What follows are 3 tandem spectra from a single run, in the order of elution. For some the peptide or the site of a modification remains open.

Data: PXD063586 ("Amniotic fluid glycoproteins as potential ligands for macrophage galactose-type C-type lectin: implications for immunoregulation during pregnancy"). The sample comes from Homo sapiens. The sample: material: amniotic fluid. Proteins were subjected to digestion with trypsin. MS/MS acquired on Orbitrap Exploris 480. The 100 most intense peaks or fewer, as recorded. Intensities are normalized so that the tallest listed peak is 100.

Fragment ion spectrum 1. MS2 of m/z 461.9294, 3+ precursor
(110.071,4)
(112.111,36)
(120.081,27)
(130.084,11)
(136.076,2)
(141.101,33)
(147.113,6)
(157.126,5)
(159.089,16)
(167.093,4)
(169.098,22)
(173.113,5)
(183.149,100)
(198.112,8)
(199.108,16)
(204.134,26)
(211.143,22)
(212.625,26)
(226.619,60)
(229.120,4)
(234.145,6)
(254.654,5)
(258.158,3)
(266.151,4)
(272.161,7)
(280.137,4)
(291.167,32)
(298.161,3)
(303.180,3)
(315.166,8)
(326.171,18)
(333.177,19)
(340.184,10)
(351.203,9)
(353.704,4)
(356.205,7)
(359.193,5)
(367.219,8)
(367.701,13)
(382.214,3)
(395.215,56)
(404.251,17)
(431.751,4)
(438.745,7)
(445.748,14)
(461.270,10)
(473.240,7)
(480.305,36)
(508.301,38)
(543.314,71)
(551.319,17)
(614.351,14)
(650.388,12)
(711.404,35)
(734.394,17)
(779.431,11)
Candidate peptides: no reliable match

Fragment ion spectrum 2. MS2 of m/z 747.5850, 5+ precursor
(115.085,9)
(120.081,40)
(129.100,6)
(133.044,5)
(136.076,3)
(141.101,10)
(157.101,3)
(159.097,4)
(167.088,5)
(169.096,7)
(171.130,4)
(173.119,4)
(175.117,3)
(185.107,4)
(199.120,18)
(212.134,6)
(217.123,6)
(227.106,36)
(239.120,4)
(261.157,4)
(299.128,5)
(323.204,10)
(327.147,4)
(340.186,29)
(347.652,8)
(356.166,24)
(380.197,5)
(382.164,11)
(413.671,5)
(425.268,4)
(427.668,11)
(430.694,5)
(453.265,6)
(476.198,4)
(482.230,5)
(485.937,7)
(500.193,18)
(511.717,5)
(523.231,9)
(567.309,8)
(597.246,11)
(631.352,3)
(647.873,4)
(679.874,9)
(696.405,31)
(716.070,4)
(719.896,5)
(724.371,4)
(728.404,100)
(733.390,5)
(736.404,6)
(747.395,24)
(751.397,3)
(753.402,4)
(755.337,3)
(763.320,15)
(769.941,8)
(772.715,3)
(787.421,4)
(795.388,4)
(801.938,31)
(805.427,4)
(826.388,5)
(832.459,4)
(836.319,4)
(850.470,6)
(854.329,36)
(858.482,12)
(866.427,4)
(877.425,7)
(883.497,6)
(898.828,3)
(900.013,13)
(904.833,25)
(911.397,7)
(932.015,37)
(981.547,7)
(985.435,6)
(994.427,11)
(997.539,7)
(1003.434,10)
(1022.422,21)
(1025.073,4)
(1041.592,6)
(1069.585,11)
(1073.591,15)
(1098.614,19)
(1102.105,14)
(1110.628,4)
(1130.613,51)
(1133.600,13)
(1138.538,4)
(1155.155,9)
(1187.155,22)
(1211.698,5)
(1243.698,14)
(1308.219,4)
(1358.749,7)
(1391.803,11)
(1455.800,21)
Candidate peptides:
#1 THTC[Carbamidomethyl]PPC[Carbamidomethyl]PAPELLGGPSVFLFPPKPK[Carbamidomethyl]DTLM[Oxidation]ISR - 60%
#2 THTC[Carbamidomethyl]PPC[Carbamidomethyl]PAPELLGGPSVFLFPPKPKD[Carbamidomethyl]TLM[Oxidation]ISR - 10%
#3 other - 30%
Assigned peaks (first sequence): 120.081 (imm(F)) | 133.044 (imm(C(cam))) | 141.101 (int PA-CO) | 169.096 (int PA) | 175.117 (y1) | 299.128 (b5^2) | 340.186 (int PEL) | 347.652 (b6^2) | 427.668 (b7^2) | 476.198 (b8^2) | 485.937 (y12^3) | 500.193 (b4) | 511.717 (b9^2) | 523.231 (int PPC[Carbamidomethyl]PA) | 567.309 (y9^2) | 597.246 (b5) | 631.352 (y10^2) | 679.874 (y11^2) | 696.405 (y12-CH4SO^2) | 716.070 (y18^3) | 719.896 (y12-NH3^2) | 728.404 (y12^2) | 736.404 (y6) | 769.941 (y13-CH4SO^2) | 801.938 (y13^2) | 836.319 (b7-H2O) | 854.329 (b7) | 858.482 (y14^2) | 900.013 (y15-CH4SO^2) | 904.833 (y24^3) | 932.015 (y15^2) | 981.547 (y16^2) | 994.427 (a9) | 1022.422 (b9) | 1025.073 (y17^2) | 1041.592 (y18-CH4SO^2) | 1073.591 (y18^2) | 1098.614 (y20-CH4SO^2) | 1102.105 (y19^2) | 1130.613 (y20^2) | 1133.600 (y9) | 1155.155 (y21-CH4SO^2) | 1187.155 (y21^2) | 1211.698 (y22-CH4SO^2) | 1243.698 (y22^2) | 1308.219 (y23^2) | 1358.749 (y11) | 1391.803 (y12-CH4SO) | 1455.800 (y12)

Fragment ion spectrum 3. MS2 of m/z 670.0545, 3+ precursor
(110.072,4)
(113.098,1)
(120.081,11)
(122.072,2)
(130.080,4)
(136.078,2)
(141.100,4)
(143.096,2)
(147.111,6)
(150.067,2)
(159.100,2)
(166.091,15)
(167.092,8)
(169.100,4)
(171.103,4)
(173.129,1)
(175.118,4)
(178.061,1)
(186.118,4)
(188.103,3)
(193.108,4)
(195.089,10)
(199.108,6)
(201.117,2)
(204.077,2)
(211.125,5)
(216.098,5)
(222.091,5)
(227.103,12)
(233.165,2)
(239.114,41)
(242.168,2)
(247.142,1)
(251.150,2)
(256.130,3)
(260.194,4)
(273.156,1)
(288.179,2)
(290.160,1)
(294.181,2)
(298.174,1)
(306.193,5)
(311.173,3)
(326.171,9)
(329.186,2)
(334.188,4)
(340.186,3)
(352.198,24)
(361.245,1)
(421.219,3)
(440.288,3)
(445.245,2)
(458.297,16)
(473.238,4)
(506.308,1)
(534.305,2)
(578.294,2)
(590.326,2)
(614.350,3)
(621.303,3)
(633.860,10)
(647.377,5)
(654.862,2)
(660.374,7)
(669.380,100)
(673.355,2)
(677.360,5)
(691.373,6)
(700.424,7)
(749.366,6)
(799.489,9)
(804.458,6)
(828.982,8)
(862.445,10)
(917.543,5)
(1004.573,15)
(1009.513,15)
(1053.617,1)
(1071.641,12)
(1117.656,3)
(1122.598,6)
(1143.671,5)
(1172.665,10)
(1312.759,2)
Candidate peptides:
#1 THLPEVFLSK[Carbamidomethyl]VLEPTLK - 75%
#2 other - 25%
Assigned peaks: 110.072 (imm(H)) | 120.081 (imm(F)) | 147.111 (y1) | 239.114 (b2) | 260.194 (y2) | 326.171 (int PEV) | 334.188 (b3-H2O) | 340.186 (int LPE) | 352.198 (b3) | 361.245 (y3) | 440.288 (y4-H2O) | 458.297 (y4) | 473.238 (int PEVF) | 578.294 (b5) | 673.355 (int PEVFLS) | 677.360 (b6) | 700.424 (y6) | 799.489 (y7) | 828.982 (y14^2) | 1004.573 (p^2) | 1071.641 (y9)